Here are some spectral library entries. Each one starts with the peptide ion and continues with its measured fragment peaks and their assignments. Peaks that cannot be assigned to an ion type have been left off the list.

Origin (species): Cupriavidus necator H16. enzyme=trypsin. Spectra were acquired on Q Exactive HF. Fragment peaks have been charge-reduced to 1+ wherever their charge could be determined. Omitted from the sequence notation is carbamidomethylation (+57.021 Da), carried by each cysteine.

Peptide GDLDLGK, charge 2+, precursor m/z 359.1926
* 101.108=4% "imm K"
* 129.102=60% "y1-18"
* 130.086=21% "y1-17"
* 145.061=48% "a2"
* 147.113=39% "y1"
* 173.056=40% "b2"
* 186.124=42% "y2-18"
* 201.124=76% "DL-28 internal"
* 204.135=100% "y2"
* 229.118=27% "DL internal"
* 317.219=61% "y3"
* 432.246=66% "y4"
* 545.330=45% "y5"
Confidence: very strong, 99%

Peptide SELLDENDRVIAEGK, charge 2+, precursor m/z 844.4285
* 129.102=56% "y1-18"
* 130.086=21% "y1-17"
* 147.112=28% "y1"
* 186.122=17% "y2-18"
* 189.087=44% "a2"
* 204.134=73% "y2"
* 217.082=100% "b2"
* 315.167=15% "y3-18"
* 330.166=47% "b3"
* 404.213=19% "y4"
* 1130.564=18% "y10"
* 1245.587=21% "y11"
Confidence: very strong, 99%

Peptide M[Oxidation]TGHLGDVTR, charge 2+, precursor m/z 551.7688
* 110.072=100% "imm H"
* 158.092=9% "y1-17"
* 167.094=15% "GH-28 internal"
* 175.119=43% "y1"
* 185.092=13% "b2-64"
* 195.088=30% "GH internal"
* 249.091=30% "b2"
* 259.143=8% "y2-17"
* 276.166=9% "y2"
* 296.136=10% "TGH internal"
* 375.235=52% "y3"
* 415.178=12% "a4"
* 443.171=17% "b4"
* 547.284=92% "y5"
* 660.368=76% "y6"
* 797.423=19% "y7"
* 854.449=30% "y8"
Confidence: very strong, 99%

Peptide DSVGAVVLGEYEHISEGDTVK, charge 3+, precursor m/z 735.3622
* 101.071=8% "GA-28 internal"
* 102.056=10% "imm E"
* 110.072=19% "imm H"
* 129.066=9% "GA internal"
* 129.102=30% "y1-18"
* 130.087=44% "y1-17"
* 136.076=53% "imm Y"
* 143.118=11% "AV-28 internal"
* 147.113=61% "y1"
* 157.097=16% "VG internal"
* 159.113=21% "SV-28 internal"
* 171.114=26% "AV internal"
* 171.150=30% "VV-28 internal"
* 175.072=44% "a2"
* 185.056=20% "b2-18"
* 185.165=27% "VL-28 internal"
* 187.072=6% "GE internal"
* 187.108=14% "SV internal"
* 199.145=24% "VV internal"
* 203.066=48% "b2"
* 213.160=15% "VL internal"
* 228.134=100% "VGA internal"
* 244.130=6% "SVG internal"
* 246.181=10% "y2"
* 270.182=15% "AVV internal"
* 284.124=60% "b3-18"
* 293.114=9% "EY internal"
* 300.156=15% "LGE internal"
* 302.135=14% "b3"
* 327.204=35% "VGAV internal"
* 341.145=8% "b4-18"
* 347.229=17% "y3"
* 359.156=27% "b4"
* 412.182=16% "b5-18"
* 430.194=23% "b5"
* 519.278=11% "y5"
* 529.259=8% "b6"
* 732.342=6% "y13^2+"
* 848.438=23% "y8"
* 985.488=29% "y9"
* 1277.598=19% "y11"
* 1463.663=15% "y13"
* 1576.746=24% "y14"
Confidence: very strong, 99%